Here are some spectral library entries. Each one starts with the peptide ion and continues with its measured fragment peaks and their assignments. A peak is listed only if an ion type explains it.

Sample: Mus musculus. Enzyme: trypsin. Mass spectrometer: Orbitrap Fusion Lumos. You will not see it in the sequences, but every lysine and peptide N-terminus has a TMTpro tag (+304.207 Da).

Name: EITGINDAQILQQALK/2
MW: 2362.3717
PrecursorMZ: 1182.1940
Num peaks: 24
200.1025 12 internal-AQ
305.2132 28 cleaved tag
434.2559 72 b1
451.3190 100 y1
547.3401 41 b2
564.4041 49 y2
635.4396 50 y3
648.3892 26 b3
705.4076 43 b4
763.4997 35 y4
818.4921 86 b5
874.5297 21 y5-NH3
891.5572 22 y5
932.5344 17 b6
1004.6382 31 y6
1047.5601 56 b7
1117.7228 14 y7
1118.5983 32 b8
1246.6558 74 b9
1316.8234 28 y9
1359.7408 53 b10
1472.8265 20 b11
1545.8910 16 y11
1600.8751 18 b12
Confidence: near certain, 99%

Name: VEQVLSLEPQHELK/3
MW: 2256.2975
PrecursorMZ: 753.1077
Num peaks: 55
110.0708 30 immonium H
173.1278 5 internal-LS-CO
183.1122 3 internal-LS-H2O
198.1229 5 internal-PQ-CO
201.1227 7 internal-LS
226.1179 14 internal-PQ
239.1130 3 internal-HE-CO
243.1332 3 internal-LE
249.0974 6 internal-HE-H2O
258.1074 5 internal-EQ
267.1080 14 internal-HE
305.2136 15 cleaved tag
330.1654 3 internal-SLE
339.1650 2 internal-EQV-H2O
357.1757 3 internal-EQV
363.1773 10 internal-PQH
376.2870 7 a1
404.2822 27 b1
451.3189 54 y1
492.2190 11 internal-EPQH
533.3245 24 b2
564.4032 63 y2
605.3036 7 internal-PQHEL
633.3892 4 a3
661.3826 84 b3
675.4346 7 y3-H2O
692.8899 2 y9++
693.4450 58 y3
732.4568 9 a4
760.4511 94 b4
830.5043 89 y4
873.5342 47 b5
932.5706 2 a6
940.5519 9 y5-H2O
941.5413 9 y5-NH3
942.5553 37 b6-H2O
958.5624 5 y5
960.5662 45 b6
1037.6052 6 y6-H2O
1045.6549 2 a7
1055.6194 100 y6
1073.6504 8 b7
1166.6478 11 y7-H2O
1174.6964 3 a8
1184.6625 6 y7
1202.6925 50 b8
1297.7390 3 y8
1384.7711 6 y9
1427.8041 4 b10
1497.8544 4 y10
1536.8650 3 a11
1564.8625 4 b11
1665.9138 3 a12
1693.9021 9 b12
1806.9930 3 b13
Confidence: near certain, 99%